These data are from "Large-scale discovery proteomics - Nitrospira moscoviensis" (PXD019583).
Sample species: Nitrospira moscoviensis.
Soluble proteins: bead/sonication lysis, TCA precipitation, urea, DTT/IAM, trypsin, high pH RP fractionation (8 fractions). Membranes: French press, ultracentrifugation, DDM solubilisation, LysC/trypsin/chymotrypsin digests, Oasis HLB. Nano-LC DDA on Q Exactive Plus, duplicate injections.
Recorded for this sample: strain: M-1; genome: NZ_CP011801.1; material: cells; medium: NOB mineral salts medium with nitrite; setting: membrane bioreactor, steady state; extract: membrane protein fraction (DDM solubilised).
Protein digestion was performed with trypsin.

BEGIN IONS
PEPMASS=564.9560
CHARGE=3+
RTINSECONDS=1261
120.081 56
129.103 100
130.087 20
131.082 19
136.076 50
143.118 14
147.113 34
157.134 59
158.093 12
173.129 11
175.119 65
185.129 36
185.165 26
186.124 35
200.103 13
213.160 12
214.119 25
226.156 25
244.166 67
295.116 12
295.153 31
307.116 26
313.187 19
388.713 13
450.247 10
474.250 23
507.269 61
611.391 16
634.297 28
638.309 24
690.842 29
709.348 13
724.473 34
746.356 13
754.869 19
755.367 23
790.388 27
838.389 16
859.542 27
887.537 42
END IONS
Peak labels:
y(1)	175.119
y(4)	450.247
y(5)	507.269
y(6)	638.309
y(7)	709.348
y(8)	838.389
y(12)++	634.297
y(13)++	690.842
y(14)++	754.869
y(15)++	790.388
b(2)	185.129
b(3)	313.187
y(1)-NH3	158.093
y(14)-NH3++	746.356
a(2)	157.134
internal AQ	200.103
immonium F	120.081
y(14)++ iso1	755.367
Peptide: LAQLGRTDEAMGGFAR (very high)
PTMs: none | Molecular formula: C71H117N23O23S | Calculated monoisotopic mass: 1691.8413 Da | Precursor mass error: +2.9 ppm | Bonds covered: 10 of 15 | Neutral mass: 1691.846 Da